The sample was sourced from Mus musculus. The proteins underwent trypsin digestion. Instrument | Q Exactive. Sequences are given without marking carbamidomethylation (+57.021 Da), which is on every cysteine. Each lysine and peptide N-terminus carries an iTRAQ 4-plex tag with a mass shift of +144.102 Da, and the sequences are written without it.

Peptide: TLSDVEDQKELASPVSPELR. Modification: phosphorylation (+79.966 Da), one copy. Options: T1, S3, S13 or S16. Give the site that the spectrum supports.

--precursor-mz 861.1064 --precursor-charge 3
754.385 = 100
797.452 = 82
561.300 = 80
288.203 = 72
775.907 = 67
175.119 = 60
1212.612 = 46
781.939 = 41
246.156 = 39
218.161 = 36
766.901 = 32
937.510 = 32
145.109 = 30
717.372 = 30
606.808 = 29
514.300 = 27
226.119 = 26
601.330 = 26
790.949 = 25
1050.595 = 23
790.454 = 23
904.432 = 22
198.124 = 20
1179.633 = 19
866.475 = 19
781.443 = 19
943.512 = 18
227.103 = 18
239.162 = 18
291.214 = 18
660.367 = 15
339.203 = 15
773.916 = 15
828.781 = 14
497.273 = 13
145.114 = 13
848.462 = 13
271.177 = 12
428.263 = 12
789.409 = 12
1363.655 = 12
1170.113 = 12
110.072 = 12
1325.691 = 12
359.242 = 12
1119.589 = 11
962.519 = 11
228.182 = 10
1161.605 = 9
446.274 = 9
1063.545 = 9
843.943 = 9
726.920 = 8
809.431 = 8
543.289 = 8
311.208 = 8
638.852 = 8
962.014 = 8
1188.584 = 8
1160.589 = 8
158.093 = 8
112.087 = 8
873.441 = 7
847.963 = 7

Putting the modification on S13 matches y5 at 601.330 and y7 at 797.452; putting it on S16 does not. Modification at S13 explains b4 at 561.300, b10^2 at 717.372 and b7 at 904.432; modification at S3 does not. b1 at 246.156, b4 at 561.300 and b10^2 at 717.372 can be matched with the modification on S13, but not with it on T1. Site = S13; peptide = TLSDVEDQKELAS(ph)PVSPELR.

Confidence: secure
What each peak is: immonium R-NH3 = 112.087; cleaved tag = 145.109; y1-NH3 = 158.093; y1 = 175.119; a1 = 218.161; internal PE = 227.103; b1 = 246.156; y2-NH3 = 271.177; y2 = 288.203; b2 = 359.242; b3-H2O = 428.263; b3 = 446.274; y4-NH3 = 497.273; y4 = 514.300; b4-H2O = 543.289; b4 = 561.300; y5 = 601.330; b5 = 660.367; b10^2 = 717.372; y12-NH3^2 = 766.901; b11^2 = 773.916; b6 = 789.409; y13-H3PO4^2 = 790.454; y13-H3PO4^2 isotope = 790.949; y7 = 797.452; b12^2 = 809.431; b13-H3PO4^2 = 843.943; y14-H3PO4^2 = 847.963; y14-H3PO4^2 isotope = 848.462; y8-H3PO4 = 866.475; b7 = 904.432; y9-H3PO4 = 937.510; y16-H3PO4^2 = 962.014; y16-H3PO4^2 isotope = 962.519; y10-H3PO4 = 1050.595; y19-H3PO4^2 = 1119.589; y11-H3PO4 = 1179.633